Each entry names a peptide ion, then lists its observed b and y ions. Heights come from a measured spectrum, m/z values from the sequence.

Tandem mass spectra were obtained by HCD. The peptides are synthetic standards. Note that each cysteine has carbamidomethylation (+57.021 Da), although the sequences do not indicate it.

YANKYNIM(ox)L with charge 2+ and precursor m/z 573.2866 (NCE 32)
1) 132.10  0.15 (y1)
2) 235.11  0.74 (b2)
3) 279.14  0.88 (y2)
4) 349.15  0.14 (b3)
5) 377.68  0.14 (b6^2+)
6) 392.22  0.12 (y3)
7) 434.22  0.08 (b7^2+)
8) 477.25  0.21 (b4)
9) 506.26  0.06 (y4)
10) 640.31  0.23 (b5)
11) 669.33  0.06 (y5)
12) 754.35  1.00 (b6)
13) 797.42  0.13 (y6)
14) 867.44  0.76 (b7)
15) 911.47  0.41 (y7)
16) 982.50  0.24 (y8)
17) 1014.47  0.05 (b8)

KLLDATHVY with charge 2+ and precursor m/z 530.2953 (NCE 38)
1) 182.08  0.36 (y1)
2) 242.19  0.27 (b2)
3) 281.15  0.38 (y2)
4) 355.27  0.18 (b3)
5) 390.22  0.69 (b7^2+)
6) 418.21  0.85 (y3)
7) 439.76  0.04 (b8^2+)
8) 466.25  0.05 (y8^2+)
9) 470.30  0.19 (b4)
10) 519.26  0.20 (y4)
11) 541.33  0.14 (b5)
12) 590.29  0.23 (y5)
13) 642.38  1.00 (b6)
14) 705.32  0.27 (y6)
15) 779.44  0.79 (b7)
16) 818.40  0.51 (y7)
17) 878.51  0.02 (b8)
18) 931.49  0.23 (y8)

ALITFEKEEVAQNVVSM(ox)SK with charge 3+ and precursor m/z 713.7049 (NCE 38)
1) 147.11  0.23 (y1)
2) 185.13  1.00 (b2)
3) 234.14  0.40 (y2)
4) 298.21  0.19 (b3)
5) 381.18  0.29 (y3)
6) 399.26  0.17 (b4)
7) 468.21  0.92 (y4)
8) 546.33  0.04 (b5)
9) 567.28  0.86 (y5)
10) 666.35  0.21 (y6)
11) 675.37  0.07 (b6)
12) 780.39  0.29 (y7)
13) 797.39  0.03 (y14^2+)
14) 908.45  0.11 (y8)
15) 932.51  0.11 (b8)
16) 979.49  0.13 (y9)
17) 1061.55  0.26 (b9)
18) 1078.56  0.05 (y10)
19) 1160.62  0.07 (b10)
20) 1231.66  0.05 (b11)

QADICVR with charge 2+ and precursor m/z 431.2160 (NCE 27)
1) 175.12  0.16 (y1)
2) 200.10  0.04 (b2)
3) 274.15  0.06 (y4^2+)
4) 274.19  0.18 (y2)
5) 315.13  0.01 (b3)
6) 331.67  0.02 (y5^2+)
7) 367.19  0.01 (y6^2+)
8) 428.21  0.01 (b4)
9) 434.22  1.00 (y3)
10) 547.30  0.25 (y4)
11) 588.24  0.01 (b5)
12) 662.33  0.54 (y5)
13) 733.37  0.13 (y6)

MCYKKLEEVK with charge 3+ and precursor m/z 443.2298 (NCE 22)
1) 147.11  0.08 (y1)
2) 246.18  0.25 (y2)
3) 292.08  0.15 (b2)
4) 292.12  0.01 (b4^2+)
5) 309.18  0.03 (y5^2+)
6) 356.17  0.04 (b5^2+)
7) 373.23  0.04 (y6^2+)
8) 375.22  0.01 (y3)
9) 412.71  0.04 (b6^2+)
10) 455.14  0.02 (b3)
11) 477.23  0.02 (b7^2+)
12) 504.27  0.06 (y4)
13) 518.81  0.49 (y8^2+)
14) 541.75  0.23 (b8^2+)
15) 591.29  0.08 (b9^2+)
16) 598.82  1.00 (y9^2+)
17) 617.35  0.07 (y5)
18) 711.33  0.02 (b5)
19) 745.45  0.04 (y6)
20) 873.54  0.01 (y7)
21) 953.46  0.01 (b7)

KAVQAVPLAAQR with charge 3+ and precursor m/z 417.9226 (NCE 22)
1) 175.12  0.01 (y1)
2) 200.14  0.01 (b2)
3) 214.14  0.02 (b4^2+)
4) 223.13  0.02 (y4^2+)
5) 249.66  0.06 (b5^2+)
6) 299.19  0.07 (b6^2+)
7) 303.18  0.02 (y2)
8) 328.20  0.77 (y6^2+)
9) 347.72  0.08 (b7^2+)
10) 374.21  0.09 (y3)
11) 377.73  0.01 (y7^2+)
12) 404.26  0.01 (b8^2+)
13) 427.27  0.06 (b4)
14) 439.78  0.01 (b9^2+)
15) 445.25  0.30 (y4)
16) 498.30  0.74 (b5)
17) 558.34  0.10 (y5)
18) 597.37  0.45 (b6)
19) 655.39  1.00 (y6)
20) 807.51  0.03 (b8)

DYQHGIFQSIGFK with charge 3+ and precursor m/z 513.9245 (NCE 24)
1) 147.11  0.21 (y1)
2) 279.10  0.15 (b2)
3) 351.20  0.37 (y3)
4) 357.66  0.11 (b6^2+)
5) 413.73  0.25 (y7^2+)
6) 431.20  0.17 (b7^2+)
7) 464.29  0.19 (y4)
8) 551.32  1.00 (y5)
9) 601.24  0.17 (b5)
10) 679.38  0.51 (y6)
11) 712.87  0.17 (y12^2+)
12) 714.32  0.65 (b6)
13) 826.45  0.40 (y7)
14) 861.39  0.24 (b7)